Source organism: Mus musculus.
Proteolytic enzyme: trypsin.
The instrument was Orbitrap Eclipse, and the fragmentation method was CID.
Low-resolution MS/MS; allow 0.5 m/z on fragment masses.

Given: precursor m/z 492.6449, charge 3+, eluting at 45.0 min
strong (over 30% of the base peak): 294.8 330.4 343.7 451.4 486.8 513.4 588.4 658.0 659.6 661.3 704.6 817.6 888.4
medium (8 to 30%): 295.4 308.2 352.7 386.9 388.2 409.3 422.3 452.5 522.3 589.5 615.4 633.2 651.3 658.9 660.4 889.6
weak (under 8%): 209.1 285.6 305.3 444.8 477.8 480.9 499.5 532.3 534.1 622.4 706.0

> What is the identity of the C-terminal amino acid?
Lysine, i.e. K.

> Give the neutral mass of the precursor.
1474.913 Da, obtained as 3 × (m/z − 1.00728).

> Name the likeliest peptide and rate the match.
{"[TMTpro]-GVATALAHK[TMTpro]": "confident, 99%"}

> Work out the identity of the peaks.
451.4 -> y1; 588.4 -> y2; 294.8 -> y2²⁺; 659.6 -> y3; 330.4 -> y3²⁺; 386.9 -> y4²⁺; 422.3 -> y5²⁺; 532.3 -> b3; 633.2 -> b4; 704.6 -> b5; 352.7 -> b5²⁺; 817.6 -> b6; 409.3 -> b6²⁺; 888.4 -> b7; 444.8 -> b7²⁺; 513.4 -> b8²⁺; 499.5 -> y7-H2O²⁺; 615.4 -> b4-H2O; 308.2 -> b4-H2O²⁺; 343.7 -> b5-H2O²⁺; 486.8 -> parent-H2O³⁺; 452.5 -> y1 M+1; 589.5 -> y2 M+1; 889.6 -> b7 M+1

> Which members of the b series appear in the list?
b3, b4, b5, b6, b7 and b8.